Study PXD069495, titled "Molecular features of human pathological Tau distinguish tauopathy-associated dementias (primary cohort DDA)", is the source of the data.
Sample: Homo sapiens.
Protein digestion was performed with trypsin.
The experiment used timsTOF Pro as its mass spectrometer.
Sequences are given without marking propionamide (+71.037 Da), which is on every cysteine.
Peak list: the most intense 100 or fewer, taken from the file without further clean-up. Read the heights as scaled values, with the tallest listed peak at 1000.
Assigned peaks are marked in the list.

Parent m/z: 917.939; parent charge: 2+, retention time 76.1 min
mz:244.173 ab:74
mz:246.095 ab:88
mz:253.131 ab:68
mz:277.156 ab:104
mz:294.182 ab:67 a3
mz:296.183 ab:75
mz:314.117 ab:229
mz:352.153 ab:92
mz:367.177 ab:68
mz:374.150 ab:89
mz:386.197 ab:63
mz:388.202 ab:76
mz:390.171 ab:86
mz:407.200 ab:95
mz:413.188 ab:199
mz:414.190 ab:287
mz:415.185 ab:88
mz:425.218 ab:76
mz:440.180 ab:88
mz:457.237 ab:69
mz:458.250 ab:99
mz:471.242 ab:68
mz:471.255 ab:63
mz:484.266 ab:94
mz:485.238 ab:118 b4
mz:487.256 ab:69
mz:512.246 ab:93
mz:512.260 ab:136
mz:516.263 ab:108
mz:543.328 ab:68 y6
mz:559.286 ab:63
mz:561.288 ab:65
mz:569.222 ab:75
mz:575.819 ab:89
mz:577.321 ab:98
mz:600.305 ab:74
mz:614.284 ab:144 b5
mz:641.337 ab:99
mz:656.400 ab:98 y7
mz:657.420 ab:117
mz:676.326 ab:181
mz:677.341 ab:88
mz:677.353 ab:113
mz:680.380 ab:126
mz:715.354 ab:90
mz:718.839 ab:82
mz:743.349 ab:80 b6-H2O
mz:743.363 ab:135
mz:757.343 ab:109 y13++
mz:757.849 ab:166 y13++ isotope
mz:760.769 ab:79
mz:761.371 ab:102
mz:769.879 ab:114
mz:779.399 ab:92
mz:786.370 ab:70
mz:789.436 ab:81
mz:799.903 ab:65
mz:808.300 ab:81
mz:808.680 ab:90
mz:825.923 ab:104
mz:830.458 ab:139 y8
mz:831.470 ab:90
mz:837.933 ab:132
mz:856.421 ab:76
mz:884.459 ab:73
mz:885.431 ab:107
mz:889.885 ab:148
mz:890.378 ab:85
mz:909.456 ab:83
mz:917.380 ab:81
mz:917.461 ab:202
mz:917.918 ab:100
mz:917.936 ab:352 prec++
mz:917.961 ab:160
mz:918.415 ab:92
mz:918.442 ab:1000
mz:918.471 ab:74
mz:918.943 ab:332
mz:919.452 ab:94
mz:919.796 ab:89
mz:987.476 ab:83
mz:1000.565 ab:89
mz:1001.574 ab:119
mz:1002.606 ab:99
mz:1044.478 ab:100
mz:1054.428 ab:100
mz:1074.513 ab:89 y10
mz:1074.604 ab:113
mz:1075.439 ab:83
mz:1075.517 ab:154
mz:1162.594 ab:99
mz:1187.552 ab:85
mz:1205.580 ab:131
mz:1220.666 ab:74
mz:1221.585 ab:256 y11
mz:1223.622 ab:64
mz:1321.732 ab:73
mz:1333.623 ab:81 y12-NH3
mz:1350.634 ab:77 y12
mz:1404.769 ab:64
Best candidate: [Gln->pyro-Glu]-QPLYEFEDCLGGGKPK
Est. probability: 90%
Mods: cyclisation to pyroglutamate on the N-terminus
Calculated monoisotopic mass: 1833.8607 Da
Matched intensity: 16%
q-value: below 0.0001
Protein: Ubiquitin-like modifier-activating enzyme ATG7 (ATG7, O95352)
Observed mass: 1833.863 Da